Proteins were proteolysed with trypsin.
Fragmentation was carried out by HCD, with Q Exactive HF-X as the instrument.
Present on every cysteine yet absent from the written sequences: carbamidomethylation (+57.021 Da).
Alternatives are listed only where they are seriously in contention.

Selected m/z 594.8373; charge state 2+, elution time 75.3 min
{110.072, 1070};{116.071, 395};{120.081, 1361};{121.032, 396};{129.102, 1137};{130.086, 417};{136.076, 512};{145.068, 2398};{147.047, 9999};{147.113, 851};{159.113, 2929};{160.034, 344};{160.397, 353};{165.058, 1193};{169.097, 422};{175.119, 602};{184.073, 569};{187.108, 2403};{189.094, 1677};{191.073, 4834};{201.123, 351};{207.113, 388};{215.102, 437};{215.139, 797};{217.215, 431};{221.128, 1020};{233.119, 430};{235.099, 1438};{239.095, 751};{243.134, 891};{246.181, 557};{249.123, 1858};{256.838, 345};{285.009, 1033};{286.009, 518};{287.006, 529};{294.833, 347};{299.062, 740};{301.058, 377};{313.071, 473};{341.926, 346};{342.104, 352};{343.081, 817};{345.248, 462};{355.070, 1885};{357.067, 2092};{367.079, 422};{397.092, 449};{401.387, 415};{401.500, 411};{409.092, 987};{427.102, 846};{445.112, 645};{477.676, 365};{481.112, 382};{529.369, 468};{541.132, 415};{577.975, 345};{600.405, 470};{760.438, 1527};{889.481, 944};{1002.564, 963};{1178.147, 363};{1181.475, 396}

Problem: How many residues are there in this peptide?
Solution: It contains 11 residues.

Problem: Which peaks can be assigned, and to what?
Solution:
y1+	147.113
y2+	246.181
y3+	345.248
y5+	529.369
y6+	600.405
y7+	760.438
y8+	889.481
y9+	1002.564
b2+	187.108
y1-H2O+	129.102
y1-NH3+	130.086
b2-H2O+	169.097
a2+	159.113

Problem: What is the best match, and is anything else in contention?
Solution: SVLECAALVVK
Conf.: firm, 99%
Not ruled out: none

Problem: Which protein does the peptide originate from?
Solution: Mitochondrial carrier (A0A0F7SES4), residues 43 to 53.

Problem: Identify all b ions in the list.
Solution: b2.

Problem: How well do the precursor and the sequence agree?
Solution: The theoretical m/z is 594.8365, which gives an error of +1.4 ppm.

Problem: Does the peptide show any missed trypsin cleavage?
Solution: No missed cleavages.